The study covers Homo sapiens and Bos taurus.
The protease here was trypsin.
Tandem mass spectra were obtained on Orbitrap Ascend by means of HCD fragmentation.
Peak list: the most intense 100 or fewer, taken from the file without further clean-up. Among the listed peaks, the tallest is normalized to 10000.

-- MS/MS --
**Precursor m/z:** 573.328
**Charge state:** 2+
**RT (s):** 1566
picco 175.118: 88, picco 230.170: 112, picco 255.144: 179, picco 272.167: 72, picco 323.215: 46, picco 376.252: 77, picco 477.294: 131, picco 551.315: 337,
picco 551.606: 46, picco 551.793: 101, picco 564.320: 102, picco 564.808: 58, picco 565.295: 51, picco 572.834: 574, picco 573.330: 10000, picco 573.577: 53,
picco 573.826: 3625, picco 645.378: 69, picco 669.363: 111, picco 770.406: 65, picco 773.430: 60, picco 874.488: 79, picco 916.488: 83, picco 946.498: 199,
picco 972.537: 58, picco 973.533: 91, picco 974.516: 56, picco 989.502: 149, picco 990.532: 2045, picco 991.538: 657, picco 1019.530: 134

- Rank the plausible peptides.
  (+304.21)-ATPAQTPR
Confidence in the match: 99%

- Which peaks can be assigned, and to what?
  175.118 [y1], 255.144 [y2-NH3], 272.167 [y2], 376.252 [b1], 477.294 [b2], 564.320 [prec-H2O++], 564.808 [prec-NH3++], 573.330 [prec++], 573.826 [prec++ isotope], 645.378 [b4], 669.363 [y6], 770.406 [y7], 773.430 [b5], 874.488 [b6]